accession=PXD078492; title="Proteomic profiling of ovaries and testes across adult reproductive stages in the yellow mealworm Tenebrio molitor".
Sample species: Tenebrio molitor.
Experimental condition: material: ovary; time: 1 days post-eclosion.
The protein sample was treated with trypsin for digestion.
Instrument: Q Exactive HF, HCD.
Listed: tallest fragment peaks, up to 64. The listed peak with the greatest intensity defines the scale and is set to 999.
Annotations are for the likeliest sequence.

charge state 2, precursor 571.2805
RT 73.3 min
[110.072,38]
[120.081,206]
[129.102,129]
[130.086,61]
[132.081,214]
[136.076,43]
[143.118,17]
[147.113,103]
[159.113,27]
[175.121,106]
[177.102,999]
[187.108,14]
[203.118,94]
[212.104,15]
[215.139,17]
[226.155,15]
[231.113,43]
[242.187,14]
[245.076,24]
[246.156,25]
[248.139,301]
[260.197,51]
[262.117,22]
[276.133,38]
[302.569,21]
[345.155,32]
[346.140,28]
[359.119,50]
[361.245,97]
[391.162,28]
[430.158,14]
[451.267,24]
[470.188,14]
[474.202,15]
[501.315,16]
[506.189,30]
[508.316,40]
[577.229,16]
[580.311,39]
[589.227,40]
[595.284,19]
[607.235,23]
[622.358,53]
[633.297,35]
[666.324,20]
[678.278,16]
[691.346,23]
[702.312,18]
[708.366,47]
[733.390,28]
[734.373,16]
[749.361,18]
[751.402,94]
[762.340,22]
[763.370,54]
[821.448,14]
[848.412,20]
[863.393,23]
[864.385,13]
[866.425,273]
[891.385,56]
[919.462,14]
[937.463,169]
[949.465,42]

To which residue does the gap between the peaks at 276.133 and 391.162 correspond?
Here the gap is 115.029, a match for aspartate (D) with its residue mass of 115.027.

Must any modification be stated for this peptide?
Yes. On the peptide: carbamidomethylation on the N-terminus.

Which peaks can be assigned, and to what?
- 147.113: y1
- 260.197: y2
- 361.245: y3
- 508.316: y4
- 622.358: y5
- 751.402: y6
- 866.425: y7
- 937.463: y8
- 276.133: b2
- 391.162: b3
- 129.102: y1-H2O
- 130.086: y1-NH3
- 242.187: y2-H2O
- 733.390: y6-H2O
- 734.373: y6-NH3
- 848.412: y7-H2O
- 177.102: a1
- 248.139: a2
- 215.139: internal TL
- 245.076: internal DE
- 262.117: internal NF
- 359.119: internal DEN
- 430.158: internal ADEN
- 506.189: internal DENF
- 120.081: imm. F

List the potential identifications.
(+57.02)-FADENFTLK
Certainty: 85%

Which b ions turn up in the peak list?
b2 and b3.